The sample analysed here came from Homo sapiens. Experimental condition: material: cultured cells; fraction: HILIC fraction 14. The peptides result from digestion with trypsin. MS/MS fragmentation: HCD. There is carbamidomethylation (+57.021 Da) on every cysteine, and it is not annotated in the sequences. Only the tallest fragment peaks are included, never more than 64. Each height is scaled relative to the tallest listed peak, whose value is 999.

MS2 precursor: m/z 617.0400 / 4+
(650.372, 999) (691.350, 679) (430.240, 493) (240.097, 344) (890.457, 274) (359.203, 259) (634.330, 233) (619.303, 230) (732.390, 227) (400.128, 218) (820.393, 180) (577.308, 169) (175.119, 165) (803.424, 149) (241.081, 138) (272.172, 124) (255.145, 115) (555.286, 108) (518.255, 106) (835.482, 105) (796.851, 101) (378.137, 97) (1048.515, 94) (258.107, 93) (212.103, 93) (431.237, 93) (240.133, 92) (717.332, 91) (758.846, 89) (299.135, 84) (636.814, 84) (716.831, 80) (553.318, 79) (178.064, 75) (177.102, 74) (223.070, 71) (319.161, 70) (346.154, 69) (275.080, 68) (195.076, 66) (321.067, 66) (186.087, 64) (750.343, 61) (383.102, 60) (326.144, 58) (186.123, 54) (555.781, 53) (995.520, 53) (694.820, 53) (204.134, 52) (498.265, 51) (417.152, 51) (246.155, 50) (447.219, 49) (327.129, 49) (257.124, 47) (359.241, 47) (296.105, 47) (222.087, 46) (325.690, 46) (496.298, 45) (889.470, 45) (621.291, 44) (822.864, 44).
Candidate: EKENSKREEEEQQEGGFASPR as its M+1 isotope - fairly confident, 90%
Elemental formula: C100H158N32O41
Theoretical neutral mass: 2463.1262 Da
Explained intensity: 34%
From protein: E3 ubiquitin-protein ligase UHRF1 (UHRF1, Q96T88)
Protein positions: 621-641
Species: Homo sapiens
Neutral mass: 2464.131 Da (M+1 peak)
Stretches of unproven order: E1-R7
Assigned peaks: 175.119 (y1) | 240.133 (b2-H2O) | 255.145 (y2-NH3) | 272.172 (y2) | 359.203 (y3) | 430.240 (y4) | 577.308 (y5) | 621.291 (b10-H2O++) | 634.330 (y6) | 691.350 (y7) | 694.820 (b11++) | 758.846 (b12++) | 796.851 (y14++) | 820.393 (y8)